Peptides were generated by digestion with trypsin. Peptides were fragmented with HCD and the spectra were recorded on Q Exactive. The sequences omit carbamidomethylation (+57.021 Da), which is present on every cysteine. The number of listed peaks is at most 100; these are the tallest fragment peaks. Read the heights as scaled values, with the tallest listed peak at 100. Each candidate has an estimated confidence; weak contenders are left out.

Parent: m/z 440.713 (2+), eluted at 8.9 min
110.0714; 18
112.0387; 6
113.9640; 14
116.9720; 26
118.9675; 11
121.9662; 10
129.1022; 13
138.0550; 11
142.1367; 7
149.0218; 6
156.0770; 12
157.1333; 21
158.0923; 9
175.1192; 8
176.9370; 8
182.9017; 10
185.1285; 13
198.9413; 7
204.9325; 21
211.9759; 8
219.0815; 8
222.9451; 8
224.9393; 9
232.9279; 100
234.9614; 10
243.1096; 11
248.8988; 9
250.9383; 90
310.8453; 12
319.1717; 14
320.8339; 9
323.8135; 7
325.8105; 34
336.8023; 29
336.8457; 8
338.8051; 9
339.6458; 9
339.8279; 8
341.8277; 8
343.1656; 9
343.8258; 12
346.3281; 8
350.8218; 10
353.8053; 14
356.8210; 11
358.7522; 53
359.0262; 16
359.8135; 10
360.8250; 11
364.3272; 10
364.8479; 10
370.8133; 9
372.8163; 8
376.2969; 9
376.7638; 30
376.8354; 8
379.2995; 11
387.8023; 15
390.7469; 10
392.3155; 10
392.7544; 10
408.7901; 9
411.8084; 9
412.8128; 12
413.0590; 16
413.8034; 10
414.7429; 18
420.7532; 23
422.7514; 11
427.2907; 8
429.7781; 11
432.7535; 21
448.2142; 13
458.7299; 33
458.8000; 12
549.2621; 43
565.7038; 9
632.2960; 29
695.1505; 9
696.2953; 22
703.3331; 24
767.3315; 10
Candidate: IAM(+15.99)TESGR
Confidence: fairly high
Mods: oxidation on M3
Share of listed intensity explained: 17%
Backbone bonds with an ion: 6 of 7
Stretches of unproven order: S6-G7
Assigned peaks: 175.1192 [y1], 319.1717 [y3], 448.2142 [y4], 549.2621 [y5], 696.2953 [y6], 767.3315 [y7], 185.1285 [b2], 158.0923 [y1-NH3], 632.2960 [y6-CH4SO], 339.6458 [y6-H2O++], 703.3331 [y7-CH4SO], 157.1333 [a2]